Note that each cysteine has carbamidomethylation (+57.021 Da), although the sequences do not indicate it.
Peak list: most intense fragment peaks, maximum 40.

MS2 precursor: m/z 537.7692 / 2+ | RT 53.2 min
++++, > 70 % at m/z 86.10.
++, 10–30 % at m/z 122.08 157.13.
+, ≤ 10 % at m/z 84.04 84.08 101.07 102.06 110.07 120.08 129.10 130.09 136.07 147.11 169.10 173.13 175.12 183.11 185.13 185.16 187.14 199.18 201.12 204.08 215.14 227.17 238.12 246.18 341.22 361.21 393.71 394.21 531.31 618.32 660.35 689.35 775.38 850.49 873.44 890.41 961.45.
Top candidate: IADDEGIDVK
Certainty: 0.99
Close rivals: none found
Modifications: none
Calculated monoisotopic mass: 1073.5241 Da
Precursor mass error: -0.2 ppm
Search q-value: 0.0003
Order taken from the database: G6-I7
What each peak is: immonium E-H2O (84.04); immonium K-NH3 (84.08); immonium L/I (86.10); immonium E (102.06); y1-H2O (129.10); y1-NH3 (130.09); y1 (147.11); a2 (157.13); b2 (185.13); y2 (246.18); y3 (361.21); y5 (531.31); y6 (660.35); y7 (775.38); y8 (890.41); y9 (961.45)

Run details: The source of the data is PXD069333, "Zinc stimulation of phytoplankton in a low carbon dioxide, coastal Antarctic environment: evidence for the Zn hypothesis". Experimental condition: organism: marine phytoplankton community (marine metagenome); material: seawater particulate biomass on GFF filter; setting: coastal Antarctic surface ocean, shipboard incubation. Proteolytic enzyme: trypsin. The instrument was Orbitrap Fusion.